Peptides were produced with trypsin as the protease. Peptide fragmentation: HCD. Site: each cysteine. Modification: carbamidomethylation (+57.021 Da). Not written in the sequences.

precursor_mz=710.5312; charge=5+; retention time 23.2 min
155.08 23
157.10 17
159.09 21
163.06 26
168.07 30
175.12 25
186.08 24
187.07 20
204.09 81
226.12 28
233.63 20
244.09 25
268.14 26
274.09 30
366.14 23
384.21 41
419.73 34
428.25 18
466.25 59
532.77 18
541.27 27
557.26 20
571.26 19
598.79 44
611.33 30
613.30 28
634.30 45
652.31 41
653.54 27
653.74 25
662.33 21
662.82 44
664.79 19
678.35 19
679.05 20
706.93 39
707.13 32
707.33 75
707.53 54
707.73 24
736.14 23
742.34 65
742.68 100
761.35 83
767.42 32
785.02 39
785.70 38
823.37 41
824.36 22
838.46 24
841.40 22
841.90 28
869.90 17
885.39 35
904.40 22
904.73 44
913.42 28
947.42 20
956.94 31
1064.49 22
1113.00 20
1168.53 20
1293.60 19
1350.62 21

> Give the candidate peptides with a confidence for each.
* QRPAGTVGAGGEDAGPSQSSGPPHGPAASEWGEPHGR	99%

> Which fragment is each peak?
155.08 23 internal-GP
157.10 17 internal-VG
159.09 21 immonium W
163.06 26 ?
168.07 30 ?
175.12 25 y1
186.08 24 ?
187.07 20 internal-GE
204.09 81 ?
226.12 28 internal-PAG
233.63 20 y4^2
244.09 25 internal-GGE
268.14 26 b2-NH3
274.09 30 ?
366.14 23 ?
384.21 41 b8^2
419.73 34 b9^2
428.25 18 ?
466.25 59 y4
532.77 18 ?
541.27 27 b12^2
557.26 20 ?
571.26 19 ?
598.79 44 b13^2
611.33 30 b6
613.30 28 ?
634.30 45 b14^2
652.31 41 y6
653.54 27 ?
653.74 25 ?
662.33 21 ?
662.82 44 b15^2
664.79 19 ?
678.35 19 ?
679.05 20 ?
706.93 39 precursor-H2O^5
707.13 32 precursor-NH3^5
707.33 75 ?
707.53 54 ?
707.73 24 ?
736.14 23 ?
742.34 65 y22^3
742.68 100 y22^3+i
761.35 83 y23^3
767.42 32 b8
785.02 39 y24^3
785.70 38 ?
823.37 41 y25^3
824.36 22 ?
838.46 24 b9
841.40 22 y16^2
841.90 28 y16^2+i
869.90 17 y17^2
885.39 35 y27^3
904.40 22 ?
904.73 44 ?
913.42 28 y18^2
947.42 20 ?
956.94 31 y19^2
1064.49 22 y21^2
1113.00 20 y22^2
1168.53 20 b26-NH3^2
1293.60 19 y12
1350.62 21 y13

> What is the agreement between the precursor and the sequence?
Calculated m/z: 710.5315; error: -0.5 ppm.

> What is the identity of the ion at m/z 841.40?
The peak at m/z 841.40 is y16^2: the last 16 residues (PPHGPAASEWGEPHGR), charge 2+.

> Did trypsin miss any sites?
Missed sites: 0.

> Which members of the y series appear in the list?
y1, y4, y6, y12, y13, y16, y17, y18, y19, y21, y22, y23, y24, y25 and y27.